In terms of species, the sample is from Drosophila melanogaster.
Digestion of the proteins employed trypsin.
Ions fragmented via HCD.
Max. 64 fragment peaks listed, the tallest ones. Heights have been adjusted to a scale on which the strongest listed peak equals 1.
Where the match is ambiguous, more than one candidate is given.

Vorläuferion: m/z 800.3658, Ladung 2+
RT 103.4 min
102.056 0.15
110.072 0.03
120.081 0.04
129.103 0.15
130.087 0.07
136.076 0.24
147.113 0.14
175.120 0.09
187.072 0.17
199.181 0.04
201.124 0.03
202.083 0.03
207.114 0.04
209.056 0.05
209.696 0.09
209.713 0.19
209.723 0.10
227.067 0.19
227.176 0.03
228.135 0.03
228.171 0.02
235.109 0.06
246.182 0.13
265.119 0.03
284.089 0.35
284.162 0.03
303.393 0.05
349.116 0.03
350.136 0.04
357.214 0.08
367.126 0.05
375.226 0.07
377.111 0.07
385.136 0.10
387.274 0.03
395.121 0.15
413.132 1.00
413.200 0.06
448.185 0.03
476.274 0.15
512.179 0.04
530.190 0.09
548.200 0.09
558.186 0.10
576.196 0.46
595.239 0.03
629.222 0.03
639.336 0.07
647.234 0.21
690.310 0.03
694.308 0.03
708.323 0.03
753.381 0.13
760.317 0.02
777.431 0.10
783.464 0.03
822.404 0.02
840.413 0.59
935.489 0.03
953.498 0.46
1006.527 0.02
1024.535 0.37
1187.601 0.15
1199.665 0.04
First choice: EN[Ammonia-loss]GEYALSNYTEVK
How sure: moderate, 75%
Peak identities:
102.056 0.15 [a_1]
110.072 0.03 [unassigned]
120.081 0.04 [unassigned]
129.103 0.15 [y_1-H2O]
130.087 0.07 [y_1-NH3]
136.076 0.24 [immonium Y]
147.113 0.14 [y_1]
175.120 0.09 [unassigned]
187.072 0.17 [int. GE]
199.181 0.04 [unassigned]
201.124 0.03 [int. LS]
202.083 0.03 [int. SN]
207.114 0.04 [int. YA-CO]
209.056 0.05 [b_2-H2O]
209.696 0.09 [unassigned]
209.713 0.19 [unassigned]
209.723 0.10 [unassigned]
227.067 0.19 [b_2]
227.176 0.03 [unassigned]
228.135 0.03 [unassigned]
228.171 0.02 [y_2-H2O]
235.109 0.06 [int. YA]
246.182 0.13 [y_2]
265.119 0.03 [int. YT]
284.089 0.35 [b_3]
284.162 0.03 [unassigned]
303.393 0.05 [unassigned]
349.116 0.03 [unassigned]
350.136 0.04 [int. GEY]
357.214 0.08 [y_3-H2O]
367.126 0.05 [unassigned]
375.226 0.07 [y_3]
377.111 0.07 [unassigned]
385.136 0.10 [a_4]
387.274 0.03 [unassigned]
395.121 0.15 [b_4-H2O]
413.132 1.00 [b_4]
413.200 0.06 [unassigned]
448.185 0.03 [unassigned]
476.274 0.15 [y_4]
512.179 0.04 [unassigned]
530.190 0.09 [unassigned]
548.200 0.09 [a_5]
558.186 0.10 [b_5-H2O]
576.196 0.46 [b_5]
595.239 0.03 [unassigned]
629.222 0.03 [b_6-H2O]
639.336 0.07 [y_5]
647.234 0.21 [b_6]
690.310 0.03 [unassigned]
694.308 0.03 [unassigned]
708.323 0.03 [unassigned]
753.381 0.13 [y_6]
760.317 0.02 [b_7]
777.431 0.10 [unassigned]
783.464 0.03 [unassigned]
822.404 0.02 [y_7-H2O]
840.413 0.59 [y_7]
935.489 0.03 [y_8-H2O]
953.498 0.46 [y_8]
1006.527 0.02 [y_9-H2O]
1024.535 0.37 [y_9]
1187.601 0.15 [y_10]
1199.665 0.04 [unassigned]